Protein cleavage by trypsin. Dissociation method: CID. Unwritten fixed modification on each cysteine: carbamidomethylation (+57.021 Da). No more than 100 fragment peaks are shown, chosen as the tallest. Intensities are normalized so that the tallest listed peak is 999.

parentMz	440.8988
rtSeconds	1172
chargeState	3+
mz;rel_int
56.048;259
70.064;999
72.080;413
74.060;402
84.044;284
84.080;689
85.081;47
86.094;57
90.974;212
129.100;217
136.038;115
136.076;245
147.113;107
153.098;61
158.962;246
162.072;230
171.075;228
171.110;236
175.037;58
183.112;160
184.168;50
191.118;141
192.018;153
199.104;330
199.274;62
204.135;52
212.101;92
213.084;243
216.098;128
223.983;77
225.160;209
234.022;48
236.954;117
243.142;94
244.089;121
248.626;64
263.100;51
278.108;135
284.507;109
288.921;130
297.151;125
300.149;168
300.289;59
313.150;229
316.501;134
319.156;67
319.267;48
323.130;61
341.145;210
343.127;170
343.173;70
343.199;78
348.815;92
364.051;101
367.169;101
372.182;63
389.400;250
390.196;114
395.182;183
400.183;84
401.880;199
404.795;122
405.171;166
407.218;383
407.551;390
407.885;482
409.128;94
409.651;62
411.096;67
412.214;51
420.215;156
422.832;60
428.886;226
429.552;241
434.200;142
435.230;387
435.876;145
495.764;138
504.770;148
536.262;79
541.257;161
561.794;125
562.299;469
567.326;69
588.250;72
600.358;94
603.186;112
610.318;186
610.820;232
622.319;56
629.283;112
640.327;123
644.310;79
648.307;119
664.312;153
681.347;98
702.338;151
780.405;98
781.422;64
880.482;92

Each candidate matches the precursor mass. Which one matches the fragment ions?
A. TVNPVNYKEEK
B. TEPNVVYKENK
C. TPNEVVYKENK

TPNEVVYKENK, listed as C. The b and y ions that match come to 4 for A, 7 for B and 10 for C.

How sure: confident, 99%
What each peak is: 70.064 = P immonium, 72.080 = V immonium, 74.060 = y1++, 84.044 = E-H2O immonium, 84.080 = K-NH3 immonium, 136.076 = Y immonium, 147.113 = y1, 171.110 = a2, 243.142 = y2-H2O, 313.150 = b3, 341.145 = internal PNE, 372.182 = y3-H2O, 390.196 = y3, 495.764 = y8-H2O++, 504.770 = y8++, 541.257 = b5, 561.794 = y9++, 610.318 = y10++, 610.820 = y10++ 13C, 622.319 = b6-H2O, 640.327 = b6, 681.347 = y5, 702.338 = internal PNEVVY